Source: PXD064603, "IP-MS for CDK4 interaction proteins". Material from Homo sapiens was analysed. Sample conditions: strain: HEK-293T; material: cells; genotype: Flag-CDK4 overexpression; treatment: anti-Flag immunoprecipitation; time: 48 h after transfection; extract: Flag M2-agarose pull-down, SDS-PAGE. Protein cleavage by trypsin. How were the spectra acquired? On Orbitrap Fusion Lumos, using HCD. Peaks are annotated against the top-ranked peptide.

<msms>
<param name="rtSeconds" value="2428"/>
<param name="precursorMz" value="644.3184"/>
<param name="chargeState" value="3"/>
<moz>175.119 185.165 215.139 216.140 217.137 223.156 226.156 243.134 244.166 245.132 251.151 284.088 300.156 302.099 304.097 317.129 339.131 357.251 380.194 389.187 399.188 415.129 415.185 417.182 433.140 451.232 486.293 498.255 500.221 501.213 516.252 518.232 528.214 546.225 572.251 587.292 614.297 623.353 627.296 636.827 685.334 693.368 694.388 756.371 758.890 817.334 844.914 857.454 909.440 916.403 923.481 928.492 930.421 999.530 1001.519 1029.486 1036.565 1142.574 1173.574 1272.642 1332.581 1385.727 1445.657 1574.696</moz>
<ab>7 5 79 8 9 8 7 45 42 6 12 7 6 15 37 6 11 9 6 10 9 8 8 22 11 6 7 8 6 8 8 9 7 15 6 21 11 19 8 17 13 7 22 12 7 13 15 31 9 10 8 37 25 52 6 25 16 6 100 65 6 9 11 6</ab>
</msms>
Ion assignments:
  244.166 y2
  357.251 y3
  486.293 y4
  623.353 y5
  694.388 y6
  857.454 y7
  928.492 y8
  999.530 y9
  1173.574 y10
  587.292 y10++
  1272.642 y11
  636.827 y11++
  1385.727 y12
  693.368 y12++
  758.890 y13++
  844.914 y15++
  909.440 y16++
  243.134 b2
  300.156 b3
  415.185 b4
  546.225 b5
  1445.657 b13
  1574.696 b14
  226.156 y2-H2O
  528.214 b5-H2O
  215.139 a2
  518.232 a5
  217.137 int MI-CO
  245.132 int MI
  284.088 int EGD-H2O
  302.099 int EGD
  304.097 int GDM
  317.129 int C(pam)AA
  380.194 int HEL
  417.182 int GDMI
  433.140 int EGDM
  451.232 int AHEL
  501.213 int YAHE
Best candidate: IEGDMIVC(pam)AAYAHELPK
Estimated probability: 90%
Modified residues: propionamide on C8
Precursor mass error: +0.3 ppm
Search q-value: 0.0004
Taxon: Homo sapiens
Neutral mass: 1929.933 Da
Residues the ladder does not order: P16-K17